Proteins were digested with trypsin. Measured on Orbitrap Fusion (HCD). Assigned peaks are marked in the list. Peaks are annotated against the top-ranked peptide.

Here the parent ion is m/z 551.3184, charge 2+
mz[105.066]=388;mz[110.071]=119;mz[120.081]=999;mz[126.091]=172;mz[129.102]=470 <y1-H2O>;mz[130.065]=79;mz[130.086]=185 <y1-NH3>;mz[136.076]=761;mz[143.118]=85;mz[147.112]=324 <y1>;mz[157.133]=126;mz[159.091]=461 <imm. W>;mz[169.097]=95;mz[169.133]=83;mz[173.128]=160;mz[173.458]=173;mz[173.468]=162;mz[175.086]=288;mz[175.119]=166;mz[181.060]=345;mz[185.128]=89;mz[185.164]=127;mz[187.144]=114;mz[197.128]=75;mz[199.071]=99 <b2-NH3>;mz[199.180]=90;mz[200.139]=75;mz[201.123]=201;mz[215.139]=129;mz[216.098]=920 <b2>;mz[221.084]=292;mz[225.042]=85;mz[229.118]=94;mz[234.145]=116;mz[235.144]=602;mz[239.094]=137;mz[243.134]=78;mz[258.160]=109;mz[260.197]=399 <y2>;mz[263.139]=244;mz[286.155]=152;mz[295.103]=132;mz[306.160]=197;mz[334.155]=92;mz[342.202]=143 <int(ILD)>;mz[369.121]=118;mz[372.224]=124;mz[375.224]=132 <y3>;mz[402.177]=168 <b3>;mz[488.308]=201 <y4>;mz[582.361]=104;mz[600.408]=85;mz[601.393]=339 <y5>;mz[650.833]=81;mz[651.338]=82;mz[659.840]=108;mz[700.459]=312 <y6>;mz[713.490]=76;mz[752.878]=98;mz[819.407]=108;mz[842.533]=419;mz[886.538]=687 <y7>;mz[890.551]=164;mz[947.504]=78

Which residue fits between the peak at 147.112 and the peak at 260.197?
Here the gap is 113.085, a match for leucine or isoleucine (L/I) with its residue mass of 113.084.

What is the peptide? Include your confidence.
SQWVILDLK
Assignment confidence: near certain, 99%
Runners-up: none

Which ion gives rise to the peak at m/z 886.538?
m/z: 886.538 | Ion: y7 | Description: the last 7 residues (WVILDLK), charge 1+

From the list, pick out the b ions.
b2 and b3.